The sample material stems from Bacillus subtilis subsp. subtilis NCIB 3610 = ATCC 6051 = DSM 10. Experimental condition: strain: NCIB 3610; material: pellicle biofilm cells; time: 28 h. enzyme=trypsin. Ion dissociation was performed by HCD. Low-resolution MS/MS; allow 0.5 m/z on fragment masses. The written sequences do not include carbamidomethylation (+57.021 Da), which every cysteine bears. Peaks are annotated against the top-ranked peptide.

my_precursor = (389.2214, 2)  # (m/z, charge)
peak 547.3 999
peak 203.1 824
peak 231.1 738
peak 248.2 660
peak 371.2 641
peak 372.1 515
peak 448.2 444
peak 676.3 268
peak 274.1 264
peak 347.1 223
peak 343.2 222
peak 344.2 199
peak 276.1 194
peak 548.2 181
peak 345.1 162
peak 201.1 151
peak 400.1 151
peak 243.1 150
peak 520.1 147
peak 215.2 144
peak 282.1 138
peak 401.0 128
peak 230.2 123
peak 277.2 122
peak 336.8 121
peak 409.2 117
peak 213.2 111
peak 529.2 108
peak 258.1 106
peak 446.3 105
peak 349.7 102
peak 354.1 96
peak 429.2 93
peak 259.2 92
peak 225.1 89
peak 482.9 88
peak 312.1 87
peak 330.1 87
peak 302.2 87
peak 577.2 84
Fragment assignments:
248.2  y2 +TK
347.1  y3 +V
448.2  y4 +T
547.3  y5 +V
274.1  y5^2
676.3  y6 +E
231.1  b2 +TE
330.1  b3 +V
529.2  y5-18
312.1  b3-18
203.1  a2
548.2  y5 13C
Match: TEVTVTK
Match confidence: very high, 98%
Close rivals: none
Mods: none | Formula: C33H60N8O13 | Matched intensity: 52% | Cleavages seen: 5 of 6 | Protein's organism: Bacillus subtilis